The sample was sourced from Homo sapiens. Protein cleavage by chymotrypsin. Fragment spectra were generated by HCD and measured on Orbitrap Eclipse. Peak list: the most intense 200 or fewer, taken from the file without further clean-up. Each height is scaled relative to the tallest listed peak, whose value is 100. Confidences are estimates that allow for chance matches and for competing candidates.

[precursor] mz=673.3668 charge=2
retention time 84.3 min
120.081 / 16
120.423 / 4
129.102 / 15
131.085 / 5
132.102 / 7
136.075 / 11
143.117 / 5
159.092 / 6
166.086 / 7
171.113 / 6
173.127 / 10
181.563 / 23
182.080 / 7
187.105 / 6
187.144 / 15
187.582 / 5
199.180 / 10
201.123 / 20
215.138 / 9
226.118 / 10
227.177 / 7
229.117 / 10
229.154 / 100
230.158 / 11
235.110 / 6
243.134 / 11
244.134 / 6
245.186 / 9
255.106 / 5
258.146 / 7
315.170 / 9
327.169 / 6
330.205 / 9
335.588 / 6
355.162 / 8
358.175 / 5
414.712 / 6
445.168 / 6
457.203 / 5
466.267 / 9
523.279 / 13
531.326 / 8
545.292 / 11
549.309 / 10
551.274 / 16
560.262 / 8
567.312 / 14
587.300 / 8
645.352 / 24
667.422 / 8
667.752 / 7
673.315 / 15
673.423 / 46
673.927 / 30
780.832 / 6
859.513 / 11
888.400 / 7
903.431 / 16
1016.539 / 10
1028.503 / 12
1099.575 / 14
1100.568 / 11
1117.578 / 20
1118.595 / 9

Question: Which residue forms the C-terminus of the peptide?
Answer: It is leucine or isoleucine (L/I).

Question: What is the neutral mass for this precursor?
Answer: The neutral mass is 1344.719 Da, from (m/z − 1.00728) × 2.

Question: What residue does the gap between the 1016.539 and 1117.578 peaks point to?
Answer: With a residue mass of 101.048, threonine (T) matches the gap of 101.039.

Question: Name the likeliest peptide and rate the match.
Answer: LGGHWPPTGITPL, probability 99%

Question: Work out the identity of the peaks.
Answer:
132.102  y1
143.117  a2
159.092  immonium W
171.113  b2
229.154  y2
230.158  y2 isotope
330.205  y3
414.712  b8-H2O++
466.267  int. PPTGI
523.279  a5
551.274  b5
567.312  int. PPTGIT
903.431  b9
1016.539  b10
1099.575  b11-H2O
1117.578  b11
1118.595  y10

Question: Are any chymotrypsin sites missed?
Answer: 1, namely after L1.

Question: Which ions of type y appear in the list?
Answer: y1, y2, y3 and y10.